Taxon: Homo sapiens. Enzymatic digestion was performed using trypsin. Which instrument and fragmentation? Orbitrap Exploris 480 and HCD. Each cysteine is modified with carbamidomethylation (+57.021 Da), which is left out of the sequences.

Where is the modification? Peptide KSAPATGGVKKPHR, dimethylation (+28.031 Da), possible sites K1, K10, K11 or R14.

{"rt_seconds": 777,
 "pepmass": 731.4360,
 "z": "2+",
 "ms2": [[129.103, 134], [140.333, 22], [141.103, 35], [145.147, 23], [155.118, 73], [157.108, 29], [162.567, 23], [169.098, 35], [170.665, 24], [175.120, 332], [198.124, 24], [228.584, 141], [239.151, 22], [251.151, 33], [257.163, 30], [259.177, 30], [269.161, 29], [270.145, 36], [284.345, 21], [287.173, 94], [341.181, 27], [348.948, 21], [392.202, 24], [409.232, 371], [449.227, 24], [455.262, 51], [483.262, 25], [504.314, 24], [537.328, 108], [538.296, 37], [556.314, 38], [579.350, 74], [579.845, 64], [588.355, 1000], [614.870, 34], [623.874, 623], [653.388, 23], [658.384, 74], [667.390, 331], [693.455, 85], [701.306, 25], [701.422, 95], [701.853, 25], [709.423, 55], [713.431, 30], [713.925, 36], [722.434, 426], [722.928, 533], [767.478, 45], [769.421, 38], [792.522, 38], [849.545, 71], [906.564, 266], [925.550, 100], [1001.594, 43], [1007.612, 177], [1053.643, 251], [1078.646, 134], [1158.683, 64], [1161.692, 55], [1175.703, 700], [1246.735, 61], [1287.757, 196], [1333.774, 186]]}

So it is K10: KSAPATGGVK(me2)KPHR. y4 at 537.328 and b10 at 925.550 will fit K10 but will not fit K11. For y1 at 175.120, y3 at 409.232 and b11 at 1053.643, K10 gives a match and placement on R14 gives none. For y11^2 at 588.355, y12^2 at 623.874 and y11 at 1175.703, K10 gives a match and placement on K1 gives none.

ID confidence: 90%
Annotation:
| m/z | ion |
|---|---|
| 141.10 | internal AP-CO |
| 157.11 | y1-H2O |
| 169.10 | internal AP |
| 175.12 | y1 |
| 198.12 | b2-H2O |
| 259.18 | a3 |
| 269.16 | b3-H2O |
| 270.15 | b3-NH3 |
| 287.17 | b3 |
| 341.18 | internal APAT |
| 392.20 | y3-NH3 |
| 409.23 | y3 |
| 455.26 | b5 |
| 504.31 | y9^2 |
| 537.33 | y4 |
| 538.30 | b6-H2O |
| 556.31 | b6 |
| 579.35 | y11-H2O^2 |
| 579.85 | y11-NH3^2 |
| 588.36 | y11^2 |
| 614.87 | y12-H2O^2 |
| 623.87 | y12^2 |
| 658.38 | y13-H2O^2 |
| 667.39 | y13^2 |
| 693.46 | y5 |
| 722.43 | precursor-H2O^2 |
| 722.93 | precursor-NH3^2 |
| 769.42 | b9 |
| 792.52 | y6 |
| 849.55 | y7 |
| 906.56 | y8 |
| 925.55 | b10 |
| 1007.61 | y9 |
| 1053.64 | b11 |
| 1078.65 | y10 |
| 1158.68 | y11-NH3 |
| 1175.70 | y11 |
| 1246.74 | y12 |
| 1287.76 | b13 |
| 1333.77 | y13 |